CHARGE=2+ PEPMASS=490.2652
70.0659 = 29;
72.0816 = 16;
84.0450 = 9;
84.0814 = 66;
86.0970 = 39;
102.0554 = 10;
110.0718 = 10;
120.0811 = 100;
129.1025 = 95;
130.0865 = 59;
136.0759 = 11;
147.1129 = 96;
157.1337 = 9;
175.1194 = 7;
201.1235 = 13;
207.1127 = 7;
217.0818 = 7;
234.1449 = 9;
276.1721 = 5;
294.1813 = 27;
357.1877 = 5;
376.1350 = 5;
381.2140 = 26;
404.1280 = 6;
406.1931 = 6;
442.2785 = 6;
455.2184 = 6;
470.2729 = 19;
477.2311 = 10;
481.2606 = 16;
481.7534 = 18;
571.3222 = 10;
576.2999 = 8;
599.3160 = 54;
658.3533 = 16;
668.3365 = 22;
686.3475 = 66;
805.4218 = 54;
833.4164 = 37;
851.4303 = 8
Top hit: REAIESFK (confidence 0.99)
Molecular formula: C43H70N12O14 | Monoisotopic mass: 978.5134 Da | Explained intensity: 84% | Bond coverage: 5 of 7 | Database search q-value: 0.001 | Stretches of unproven order: R1-A3
Assigned peaks:
mz,ion
147.1129,y1
294.1813,y2
381.2140,y3
357.1877,b3
470.2729,b4
599.3160,b5
686.3475,b6
833.4164,b7
129.1025,y1-H2O
130.0865,y1-NH3
276.1721,y2-H2O
668.3365,b6-H2O
442.2785,a4
571.3222,a5
658.3533,a6
805.4218,a7
481.2606,precursor-H2O^2
481.7534,precursor-NH3^2
217.0818,int ES
84.0450,imm(E-H2O)
84.0814,imm(K-NH3)
86.0970,imm(L/I)
102.0554,imm(E)
120.0811,imm(F)

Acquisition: The specimen is from Drosophila melanogaster. Sample conditions: material: third instar larvae; genotype: mef2-Gal4 > UAS-Nep4A::roGFP (muscle overexpression of GFP-tagged Nep4); treatment: bait: Nep4A::roGFP; extract: anti-GFP pull-down, on-bead tryptic digest. Enzyme used for proteolysis: trypsin. Run on Q Exactive.